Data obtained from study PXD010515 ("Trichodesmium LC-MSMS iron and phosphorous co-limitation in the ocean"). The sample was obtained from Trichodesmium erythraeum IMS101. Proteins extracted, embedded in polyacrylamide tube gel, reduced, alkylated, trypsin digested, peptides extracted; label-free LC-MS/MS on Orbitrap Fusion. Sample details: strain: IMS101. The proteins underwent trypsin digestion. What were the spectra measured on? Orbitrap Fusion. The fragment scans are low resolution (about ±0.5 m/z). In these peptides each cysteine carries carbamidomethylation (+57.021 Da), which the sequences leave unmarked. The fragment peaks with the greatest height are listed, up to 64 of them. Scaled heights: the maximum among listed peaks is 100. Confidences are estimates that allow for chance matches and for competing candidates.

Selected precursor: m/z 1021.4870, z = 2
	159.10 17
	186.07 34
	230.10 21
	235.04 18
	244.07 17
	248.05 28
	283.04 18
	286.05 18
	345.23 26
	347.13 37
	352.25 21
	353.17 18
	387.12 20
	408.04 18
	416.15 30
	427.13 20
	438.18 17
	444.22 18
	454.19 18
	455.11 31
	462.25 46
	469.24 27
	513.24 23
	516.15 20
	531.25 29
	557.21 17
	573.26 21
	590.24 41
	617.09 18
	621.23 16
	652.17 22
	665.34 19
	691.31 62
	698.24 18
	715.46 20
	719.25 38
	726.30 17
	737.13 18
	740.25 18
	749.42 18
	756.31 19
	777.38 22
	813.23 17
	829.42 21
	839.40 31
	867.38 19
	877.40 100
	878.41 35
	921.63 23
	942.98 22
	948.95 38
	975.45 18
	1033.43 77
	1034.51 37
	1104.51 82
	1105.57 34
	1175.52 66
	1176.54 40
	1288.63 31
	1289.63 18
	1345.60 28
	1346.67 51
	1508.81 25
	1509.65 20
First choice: ANNSM[Oxidation]YGLAAGVWTQDVTK - 99%
Elemental formula: C88H136N24O30S; Error: +1.0 ppm; Matched intensity: 56%; Source protein: Aldehyde dehydrogenase (Acceptor) (Tery_2599, Q111M9); Protein positions: 415-433; Taxon: Trichodesmium erythraeum; Precursor neutral mass: 2040.959 Da
Marked peaks:
ion	m/z
imm W	159.10
b2	186.07
y2-18	230.10
y2	248.05
b3-17	283.04
y3	347.13
b4	387.12
y4-18	444.22
y4	462.25
b5-18	516.15
y5-17	573.26
y5	590.24
y6	691.31
a7	726.30
b7-17	737.13
b8	867.38
y7	877.40
y7 iso1	878.41
y9	1033.43
y9 iso1	1034.51
y10	1104.51
y10 iso1	1105.57
y11	1175.52
y11 iso1	1176.54
y12	1288.63
y12 iso1	1289.63
y13	1345.60
y14	1508.81
y14 iso1	1509.65